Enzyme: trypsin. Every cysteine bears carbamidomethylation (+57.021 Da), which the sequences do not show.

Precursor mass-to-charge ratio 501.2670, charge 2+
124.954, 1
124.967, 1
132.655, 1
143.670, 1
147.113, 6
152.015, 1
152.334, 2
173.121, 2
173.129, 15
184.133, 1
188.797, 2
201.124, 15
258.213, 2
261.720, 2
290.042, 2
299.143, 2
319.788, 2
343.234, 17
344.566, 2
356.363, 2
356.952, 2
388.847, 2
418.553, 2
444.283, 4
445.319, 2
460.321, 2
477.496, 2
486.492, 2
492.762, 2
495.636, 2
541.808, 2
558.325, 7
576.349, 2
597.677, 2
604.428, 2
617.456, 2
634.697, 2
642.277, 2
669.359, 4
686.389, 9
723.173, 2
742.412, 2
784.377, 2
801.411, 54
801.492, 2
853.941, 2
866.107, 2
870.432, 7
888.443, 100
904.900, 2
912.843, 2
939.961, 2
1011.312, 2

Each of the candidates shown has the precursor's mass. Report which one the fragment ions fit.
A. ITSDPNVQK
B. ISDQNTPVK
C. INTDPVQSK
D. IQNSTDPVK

Candidate B.

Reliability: 99%
Labelled peaks: y8 at 888.443, y7 at 801.411, y3 at 343.234, a2 at 173.129, b2 at 201.124, y6 at 686.389, y5 at 558.325, y8-H2O at 870.432, y1 at 147.113, y6-NH3 at 669.359, y4 at 444.283, b6-NH3 at 642.277, y7-NH3 at 784.377